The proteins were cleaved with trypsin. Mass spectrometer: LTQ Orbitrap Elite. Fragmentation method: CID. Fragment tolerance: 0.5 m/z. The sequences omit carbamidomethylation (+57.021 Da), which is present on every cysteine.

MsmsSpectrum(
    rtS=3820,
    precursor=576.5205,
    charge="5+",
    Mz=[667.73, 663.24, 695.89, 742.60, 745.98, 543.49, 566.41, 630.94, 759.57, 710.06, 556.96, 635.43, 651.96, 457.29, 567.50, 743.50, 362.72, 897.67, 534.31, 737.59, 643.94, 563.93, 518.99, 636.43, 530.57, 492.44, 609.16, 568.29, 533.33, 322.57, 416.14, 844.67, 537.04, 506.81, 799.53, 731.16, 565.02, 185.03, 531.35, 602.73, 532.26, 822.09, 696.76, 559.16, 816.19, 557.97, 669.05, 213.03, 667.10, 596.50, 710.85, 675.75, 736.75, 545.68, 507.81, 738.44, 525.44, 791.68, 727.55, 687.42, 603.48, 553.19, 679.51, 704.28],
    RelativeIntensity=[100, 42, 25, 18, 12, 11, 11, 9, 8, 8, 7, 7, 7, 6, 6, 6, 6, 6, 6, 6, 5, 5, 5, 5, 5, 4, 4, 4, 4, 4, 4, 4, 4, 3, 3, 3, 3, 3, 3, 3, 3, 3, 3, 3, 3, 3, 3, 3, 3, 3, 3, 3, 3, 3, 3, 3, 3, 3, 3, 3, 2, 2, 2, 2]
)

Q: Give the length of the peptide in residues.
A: The peptide is 26 residues long.

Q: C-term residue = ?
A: Arginine, R.

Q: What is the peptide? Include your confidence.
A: VIEEAKALAEHGIVFGEPKTDIDKIR
Probability: 0.99
Next best: none close

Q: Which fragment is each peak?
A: 213.03 is b2, 543.49 is y9^2, 630.94 is b18^3, 667.73 is b19-H2O^3, 742.60 is y6-NH3, 743.50 is y6-NH3 M+1, 745.98 is b21^3

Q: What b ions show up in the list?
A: b2, b18 and b21.